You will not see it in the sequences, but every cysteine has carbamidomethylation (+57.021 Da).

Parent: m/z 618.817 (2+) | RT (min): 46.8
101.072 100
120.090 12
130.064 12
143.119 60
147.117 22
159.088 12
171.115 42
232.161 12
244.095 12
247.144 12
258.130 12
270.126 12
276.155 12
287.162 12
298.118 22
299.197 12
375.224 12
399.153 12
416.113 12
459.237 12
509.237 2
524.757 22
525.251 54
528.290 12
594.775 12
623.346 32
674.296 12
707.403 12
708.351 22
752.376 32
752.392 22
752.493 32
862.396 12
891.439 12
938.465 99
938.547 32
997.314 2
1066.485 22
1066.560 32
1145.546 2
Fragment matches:
147.117 → y1 +K
276.155 → y2 +E
375.224 → y3 +V
623.346 → y5 +TF
752.376 → y6 +E
938.465 → y7 +W
1066.485 → y8 +Q
171.115 → b2 +GL
862.396 → b7
524.757 → y8-H2O 2+
525.251 → y8-NH3 2+
143.119 → a2
247.144 → int. FV
101.072 → imm. Q
Peptide call: GLQWETFVEK (99%)
Modifications: none
Calculated monoisotopic mass: 1235.6186 Da
Neutral mass: 1235.619 Da
Residues the ladder does not order: G1-L2, T6-F7

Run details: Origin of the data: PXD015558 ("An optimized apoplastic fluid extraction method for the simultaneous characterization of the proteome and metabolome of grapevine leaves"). The biological material was derived from Vitis vinifera. Sample details: material: leaf apoplastic fluid; extract: apoplastic proteins, methanol/ammonium acetate precipitated, in-gel trypsin digest. Digestion protease: trypsin. MS instrument: TripleTOF 6600.